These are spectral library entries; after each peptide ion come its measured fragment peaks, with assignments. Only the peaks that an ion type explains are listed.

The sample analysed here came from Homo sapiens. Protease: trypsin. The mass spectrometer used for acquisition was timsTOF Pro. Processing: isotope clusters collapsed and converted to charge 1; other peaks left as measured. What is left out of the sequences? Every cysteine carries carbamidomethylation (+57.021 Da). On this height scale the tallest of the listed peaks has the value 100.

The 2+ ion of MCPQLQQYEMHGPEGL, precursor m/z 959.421
- (292.079 7) "b2"
- (339.203 5) "internal PQL"
- (386.150 3) "internal CPQ"
- (415.216 3) "y4"
- (467.260 3) "internal PQLQ"
- (472.240 12) "y5"
- (517.189 4) "b4"
- (595.317 5) "internal PQLQQ"
- (630.271 13) "b5"
- (740.342 9) "y7"
- (758.336 3) "b6"
- (869.382 5) "y8"
- (886.388 3) "b7"
- (893.881 3) "b15++"
- (1032.446 8) "y9"
- (1160.511 11) "y10"
- (1401.652 3) "y12"
- (1609.740 18) "y14-NH3"
- (1626.762 100) "y14"
Confidence: 0.99